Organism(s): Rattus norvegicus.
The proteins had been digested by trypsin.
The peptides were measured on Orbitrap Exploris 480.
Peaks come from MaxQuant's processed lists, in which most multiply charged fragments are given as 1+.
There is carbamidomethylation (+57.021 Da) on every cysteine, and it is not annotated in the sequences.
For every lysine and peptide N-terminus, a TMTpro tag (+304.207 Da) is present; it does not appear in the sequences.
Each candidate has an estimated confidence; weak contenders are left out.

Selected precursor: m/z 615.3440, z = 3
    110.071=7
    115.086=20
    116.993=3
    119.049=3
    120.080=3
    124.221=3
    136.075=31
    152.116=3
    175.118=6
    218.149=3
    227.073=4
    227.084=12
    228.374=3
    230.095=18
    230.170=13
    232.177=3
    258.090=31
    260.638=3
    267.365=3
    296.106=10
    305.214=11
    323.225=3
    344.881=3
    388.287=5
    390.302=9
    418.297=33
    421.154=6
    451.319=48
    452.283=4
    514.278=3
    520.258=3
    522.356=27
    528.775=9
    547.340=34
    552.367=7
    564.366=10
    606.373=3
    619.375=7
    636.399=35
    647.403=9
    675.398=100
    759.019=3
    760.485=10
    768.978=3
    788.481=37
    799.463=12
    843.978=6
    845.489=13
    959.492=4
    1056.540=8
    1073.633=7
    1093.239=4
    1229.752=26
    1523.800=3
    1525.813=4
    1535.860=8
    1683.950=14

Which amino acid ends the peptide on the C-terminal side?
The residue is lysine (K).

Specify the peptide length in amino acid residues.
Its length is 10 residues.

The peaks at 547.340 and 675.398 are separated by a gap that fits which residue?
The spacing of 128.058 matches glutamine (Q), whose residue mass is 128.059.

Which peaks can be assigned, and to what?
451.319: y1 +K, 522.356: y2 +A, 636.399: y3 +N, 799.463: y4 +Y, 959.492: y5 +C, 1056.540: y6 +P, 528.775: y6++, 418.297: b1 +I, 547.340: b2 +E, 675.398: b3 +Q, 788.481: b4 +I, 619.375: y3-NH3, 520.258: y6-NH3++, 390.302: a1, 647.403: a3, 760.485: a4, 230.095: int PC-CO, 258.090: int PC, 421.154: int PCY, 136.075: Y immonium, 305.214: cleaved tag

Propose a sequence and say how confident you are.
IEQIPCYNAK
Match probability: 0.99

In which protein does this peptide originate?
Nuclear pore complex protein Nup98-Nup96 (Nup98, P49793), residues 1729 to 1738.